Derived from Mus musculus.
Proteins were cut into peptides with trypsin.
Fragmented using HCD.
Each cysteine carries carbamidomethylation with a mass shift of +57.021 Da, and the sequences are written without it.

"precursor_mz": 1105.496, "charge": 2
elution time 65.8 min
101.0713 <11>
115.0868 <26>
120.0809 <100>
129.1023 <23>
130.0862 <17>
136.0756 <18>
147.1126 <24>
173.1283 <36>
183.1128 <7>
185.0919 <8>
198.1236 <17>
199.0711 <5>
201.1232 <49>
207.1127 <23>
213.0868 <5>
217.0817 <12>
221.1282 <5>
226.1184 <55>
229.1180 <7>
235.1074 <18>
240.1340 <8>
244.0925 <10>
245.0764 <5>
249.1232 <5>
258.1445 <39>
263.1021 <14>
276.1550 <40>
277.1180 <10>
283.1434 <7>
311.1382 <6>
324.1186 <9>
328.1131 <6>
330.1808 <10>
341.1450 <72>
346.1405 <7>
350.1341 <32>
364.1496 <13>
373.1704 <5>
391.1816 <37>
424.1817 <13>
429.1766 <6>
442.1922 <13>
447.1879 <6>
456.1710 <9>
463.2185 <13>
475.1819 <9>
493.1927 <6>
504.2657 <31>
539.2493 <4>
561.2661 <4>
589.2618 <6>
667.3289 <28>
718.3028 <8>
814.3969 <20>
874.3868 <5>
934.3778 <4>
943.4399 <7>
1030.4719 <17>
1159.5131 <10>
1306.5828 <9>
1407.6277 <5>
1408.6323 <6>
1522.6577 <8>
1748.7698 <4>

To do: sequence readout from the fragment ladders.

The precursor at m/z 1105.496 with charge 2+ has a neutral mass of 2208.977 Da.

From a start of water plus a proton (19.018), the y ions read from the C-terminal end:
y1 147.1126: +128.0948 = K
y2 276.1550: +129.0424 = E
y3 391.1816: +115.0266 = D
y4 504.2657: +113.0841 = L/I
y5 667.3289: +163.0632 = Y
y6 814.3969: +147.0680 = F
y7 943.4399: +129.0430 = E
y8 1030.4719: +87.0320 = S
y9 1159.5131: +129.0412 = E
y10 1306.5828: +147.0697 = F
y11 1407.6277: +101.0449 = T
y12 1522.6577: +115.0300 = D
Between the last y ion and the whole peptide (MH+): 687.33 = an unassigned stretch

Here is the b series, read from the N-terminus and starting from a proton (1.007):
b2 201.1232: +200.1159 = a gap, perhaps L/I + S, or T + V
b4 463.2185: +262.0953 = a gap, perhaps D + F, or M + M

b 463.2185 plus y 1522.6577 differs from the neutral mass plus two protons by 225.12 = a gap, perhaps P + Q

Reading, N- to C-terminus: <gap 200.1159><gap 262.0953><gap 225.12>DTFESEFYLDEK (unresolved stretches are given as masses). Mass does not tell L from I, so L stands for either.

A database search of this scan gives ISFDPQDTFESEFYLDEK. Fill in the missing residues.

The gap of 200.1159 is IS, calculated 200.116.
The gap of 262.0953 is FD, calculated 262.095.
The gap of 225.12 is PQ, calculated 225.111.
Calculated mass 2208.974 Da; observed 2208.977 Da.

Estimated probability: 99%
Marked peaks: 147.1126 y1, 276.1550 y2, 391.1816 y3, 504.2657 y4, 667.3289 y5, 814.3969 y6, 943.4399 y7, 1030.4719 y8, 1159.5131 y9, 1306.5828 y10, 1407.6277 y11, 1522.6577 y12, 874.3868 y14^2, 201.1232 b2, 463.2185 b4, 129.1023 y1-18, 130.0862 y1-17, 258.1445 y2-18, 373.1704 y3-18, 183.1128 b2-18, 330.1808 b3-18, 173.1283 a2, 185.0919 internal DP-28, 198.1236 internal PQ-28, 199.0711 internal DT-18, 207.1127 internal SF-28, 213.0868 internal DP, 217.0817 internal DT, 221.1282 internal TF-28, 226.1184 internal PQ, 229.1180 internal LD, 235.1074 internal SF, 244.0925 internal QD, 245.0764 internal DE, 249.1232 internal TF, 263.1021 internal FD, 277.1180 internal FE, 283.1434 internal FY-28, 311.1382 internal FY, 341.1450 internal DPQ, 346.1405 internal DTF-18, 350.1341 internal SFD, 364.1496 internal DTF, 442.1922 internal PQDT, 447.1879 internal SFDP, 456.1710 internal DPQD, 493.1927 internal DTFE, 539.2493 internal FYLD, 589.2618 internal PQDTF, 718.3028 internal PQDTFE, 101.0713 imm(Q), 120.0809 imm(F), 136.0756 imm(Y), 1408.6323 y11 M+1